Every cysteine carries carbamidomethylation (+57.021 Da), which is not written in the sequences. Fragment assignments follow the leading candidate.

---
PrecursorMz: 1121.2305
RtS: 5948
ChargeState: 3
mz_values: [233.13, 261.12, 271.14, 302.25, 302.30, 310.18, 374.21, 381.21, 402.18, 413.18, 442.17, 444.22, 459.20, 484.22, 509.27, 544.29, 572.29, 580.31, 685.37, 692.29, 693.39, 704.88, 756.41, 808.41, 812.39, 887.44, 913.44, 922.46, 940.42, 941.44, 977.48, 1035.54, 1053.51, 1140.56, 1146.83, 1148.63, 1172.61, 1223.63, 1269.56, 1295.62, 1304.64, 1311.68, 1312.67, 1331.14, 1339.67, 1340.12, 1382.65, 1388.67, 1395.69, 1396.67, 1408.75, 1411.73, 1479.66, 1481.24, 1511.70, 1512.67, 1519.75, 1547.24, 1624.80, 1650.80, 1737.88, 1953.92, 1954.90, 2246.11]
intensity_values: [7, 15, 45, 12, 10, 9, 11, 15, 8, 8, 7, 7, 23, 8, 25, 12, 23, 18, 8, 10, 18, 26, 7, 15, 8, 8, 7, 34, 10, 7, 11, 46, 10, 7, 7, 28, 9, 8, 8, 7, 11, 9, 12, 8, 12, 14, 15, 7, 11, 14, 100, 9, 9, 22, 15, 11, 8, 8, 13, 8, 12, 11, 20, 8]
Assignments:
mz,ion
310.18,y2 +YK
381.21,y3 +A
509.27,y5 +GA
580.31,y6 +A
693.39,y7 +L
808.41,y8 +D
922.46,y9 +N
1035.54,y10 +I
1148.63,y11 +I
1311.68,y12 +Y
1408.75,y13 +P
704.88,y13 2+
1737.88,y16 +SNQ
1172.61,y21 2+
1395.69,y25 2+
271.14,b3 +AAQ
402.18,b4 +M
459.20,b5 +G
572.29,b6 +I
685.37,b7 +L
756.41,b8 +A
887.44,b9 +M
1511.70,b14
1624.80,b15 +L
913.44,b17 2+ +SN
1953.92,b18 +Q
977.48,b18 2+
442.17,b5-NH3
544.29,a6
233.13,PY-CO internal
261.12,PY internal
374.21,PYI internal
Matches:
  AAQMGILAMMVHEQLSNQPYIINDLAGAAYK: 99%
Formula: C148H237N39O44S3; Share of listed intensity explained: 65%; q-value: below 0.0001; From protein: Light harvesting complex protein (LHCP6, D7FNP8); Protein's organism: Ectocarpus siliculosus; Observed mass: 3360.670 Da; Order taken from the database: A1-Q3, V11-Q14, S16-N17, G27-A28, Y30-K31

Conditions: Species sampled: Ectocarpus siliculosus. Recorded for this sample: strain: Ec32; material: histones from isolated nuclei; extract: acid-extracted histones, SDS-PAGE gel band, protease digest. Protein digestion was performed with trypsin. The instrument was Q Exactive HF-X, and the fragmentation method was HCD.